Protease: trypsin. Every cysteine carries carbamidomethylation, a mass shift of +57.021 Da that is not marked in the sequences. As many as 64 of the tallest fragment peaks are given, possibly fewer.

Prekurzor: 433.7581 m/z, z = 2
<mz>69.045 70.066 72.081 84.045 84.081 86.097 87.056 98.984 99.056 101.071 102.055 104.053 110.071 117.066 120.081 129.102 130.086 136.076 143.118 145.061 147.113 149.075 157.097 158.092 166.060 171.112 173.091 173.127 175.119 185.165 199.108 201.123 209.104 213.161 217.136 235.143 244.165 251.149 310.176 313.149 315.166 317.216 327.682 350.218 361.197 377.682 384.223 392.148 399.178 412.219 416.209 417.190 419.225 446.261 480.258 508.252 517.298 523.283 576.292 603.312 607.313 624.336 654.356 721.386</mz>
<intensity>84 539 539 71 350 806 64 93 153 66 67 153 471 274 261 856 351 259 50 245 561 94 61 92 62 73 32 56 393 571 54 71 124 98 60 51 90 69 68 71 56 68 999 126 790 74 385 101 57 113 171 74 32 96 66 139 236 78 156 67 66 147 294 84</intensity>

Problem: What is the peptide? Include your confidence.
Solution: VLHAEGIK
Est. probability: 99%
Next best: -

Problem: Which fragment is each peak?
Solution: 327.682 = y6++ | 129.102 = y1-H2O | 86.097 = imm(L/I) | 185.165 = a2 | 147.113 = y1 | 72.081 = imm(V) | 110.071 = imm(H) | 384.223 = y7++ | 130.086 = y1-NH3 | 84.081 = imm(K-NH3) | 654.356 = y6 | 517.298 = y5 | 350.218 = b3 | 209.104 = HA internal | 213.161 = b2 | 446.261 = y4 | 171.112 = GI internal | 84.045 = imm(E-H2O) | 251.149 = LH internal | 317.216 = y3 | 102.055 = imm(E) | 607.313 = b6 | 143.118 = GI-CO internal

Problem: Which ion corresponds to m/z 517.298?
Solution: The identity of the m/z 517.298 peak is y5: the last 5 residues (AEGIK), charge 1+.

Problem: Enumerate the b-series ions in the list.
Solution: b2, b3 and b6.

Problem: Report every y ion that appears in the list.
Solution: y1, y3, y4, y5, y6 and y7.